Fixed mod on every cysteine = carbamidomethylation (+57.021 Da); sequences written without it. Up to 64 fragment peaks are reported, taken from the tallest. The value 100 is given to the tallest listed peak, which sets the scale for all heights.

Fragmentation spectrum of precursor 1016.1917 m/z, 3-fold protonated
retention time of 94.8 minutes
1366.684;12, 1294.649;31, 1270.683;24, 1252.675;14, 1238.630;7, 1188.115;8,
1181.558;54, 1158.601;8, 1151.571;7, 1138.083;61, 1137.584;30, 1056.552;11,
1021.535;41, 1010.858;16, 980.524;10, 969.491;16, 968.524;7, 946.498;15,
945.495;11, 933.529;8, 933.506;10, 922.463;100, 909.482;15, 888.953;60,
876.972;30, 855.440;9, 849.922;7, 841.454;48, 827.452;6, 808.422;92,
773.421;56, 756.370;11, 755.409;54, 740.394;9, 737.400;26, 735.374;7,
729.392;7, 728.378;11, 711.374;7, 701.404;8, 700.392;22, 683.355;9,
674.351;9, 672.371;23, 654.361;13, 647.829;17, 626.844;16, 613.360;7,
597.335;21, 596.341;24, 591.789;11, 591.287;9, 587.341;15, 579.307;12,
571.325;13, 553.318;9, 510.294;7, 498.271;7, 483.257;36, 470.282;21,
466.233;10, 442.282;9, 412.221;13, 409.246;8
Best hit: LVAWTTTPWTLPSNLALCVNPNSTYVK 0.99
Modifications: only the fixed ones
Precursor mass error: -3.3 ppm
Intensity explained: 68%
Bond coverage: 15 of 26
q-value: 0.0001
Measured neutral mass: 3045.553 Da
Fragment annotation:
1366.684;12 <unassigned>, 1294.649;31 <y_11>, 1270.683;24 <b_11>, 1252.675;14 <b_11-H2O>, 1238.630;7 <y_22(2+)>, 1188.115;8 <y_21(2+)>,
1181.558;54 <y_10>, 1158.601;8 <unassigned>, 1151.571;7 <unassigned>, 1138.083;61 <y_20(2+) 13C>, 1137.584;30 <y_20(2+)>, 1056.552;11 <b_9>,
1021.535;41 <y_9>, 1010.858;16 <unassigned>, 980.524;10 <unassigned>, 969.491;16 <unassigned>, 968.524;7 <unassigned>, 946.498;15 <unassigned>,
945.495;11 <y_17(2+)>, 933.529;8 <unassigned>, 933.506;10 <unassigned>, 922.463;100 <y_8>, 909.482;15 <unassigned>, 888.953;60 <y_16(2+)>,
876.972;30 <unassigned>, 855.440;9 <unassigned>, 849.922;7 <unassigned>, 841.454;48 <unassigned>, 827.452;6 <unassigned>, 808.422;92 <y_7>,
773.421;56 <b_7>, 756.370;11 <unassigned>, 755.409;54 <b_7-H2O>, 740.394;9 <unassigned>, 737.400;26 <unassigned>, 735.374;7 <unassigned>,
729.392;7 <unassigned>, 728.378;11 <unassigned>, 711.374;7 <y_6>, 701.404;8 <unassigned>, 700.392;22 <unassigned>, 683.355;9 <unassigned>,
674.351;9 <unassigned>, 672.371;23 <b_6>, 654.361;13 <b_6-H2O>, 647.829;17 <y_11(2+)>, 626.844;16 <unassigned>, 613.360;7 <unassigned>,
597.335;21 <unassigned>, 596.341;24 <PSNLAL internal>, 591.789;11 <y_10(2+) 13C>, 591.287;9 <y_10(2+)>, 587.341;15 <unassigned>, 579.307;12 <unassigned>,
571.325;13 <b_5>, 553.318;9 <b_5-H2O>, 510.294;7 <y_4>, 498.271;7 <PWTL internal>, 483.257;36 <PSNLA internal>, 470.282;21 <b_4>,
466.233;10 <unassigned>, 442.282;9 <a_4>, 412.221;13 <LPSN internal>, 409.246;8 <y_3>

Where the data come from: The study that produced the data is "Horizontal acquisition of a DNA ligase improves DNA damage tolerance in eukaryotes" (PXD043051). The sample was prepared from Adineta vaga. Soluble protein extraction by Dounce lysis, dialysis, FASP tryptic digestion, nanoUHPLC (C18 25 cm) on timsTOF Pro (Bruker) nanoLC-MS/MS. The peptides come from proteins digested with trypsin. Data acquired on timsTOF Pro.